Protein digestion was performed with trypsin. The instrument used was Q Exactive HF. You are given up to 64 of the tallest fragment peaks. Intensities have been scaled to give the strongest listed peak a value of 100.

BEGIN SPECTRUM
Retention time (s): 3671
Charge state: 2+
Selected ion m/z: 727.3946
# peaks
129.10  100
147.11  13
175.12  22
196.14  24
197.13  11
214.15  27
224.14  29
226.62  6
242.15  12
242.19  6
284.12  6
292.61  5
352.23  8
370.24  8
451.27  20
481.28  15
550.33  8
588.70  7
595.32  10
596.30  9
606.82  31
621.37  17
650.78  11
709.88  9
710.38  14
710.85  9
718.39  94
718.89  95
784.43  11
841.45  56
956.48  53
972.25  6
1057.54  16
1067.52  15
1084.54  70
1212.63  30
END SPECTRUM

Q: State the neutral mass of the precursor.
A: From (m/z − 1.00728) × 2 we get 1452.775 Da.

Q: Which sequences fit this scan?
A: QLKQDGYAVYLR
Estimated confidence: 99%

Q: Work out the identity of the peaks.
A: {"y1": 175.12, "y3": 451.27, "y4": 550.33, "y5": 621.37, "y6": 784.43, "y7": 841.45, "y8": 956.48, "y9": 1084.54, "y10": 1212.63, "y10++": 606.82, "b2": 242.15, "b3": 370.24, "y9-NH3": 1067.52, "b2-H2O": 224.14, "b3-H2O": 352.23, "b4-NH3": 481.28, "b5-H2O": 595.32, "b5-NH3": 596.30, "a2": 214.15, "prec-H2O++": 718.39, "prec-NH3++": 718.89, "int. LK": 242.19}

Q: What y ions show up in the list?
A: y1, y3, y4, y5, y6, y7, y8, y9 and y10.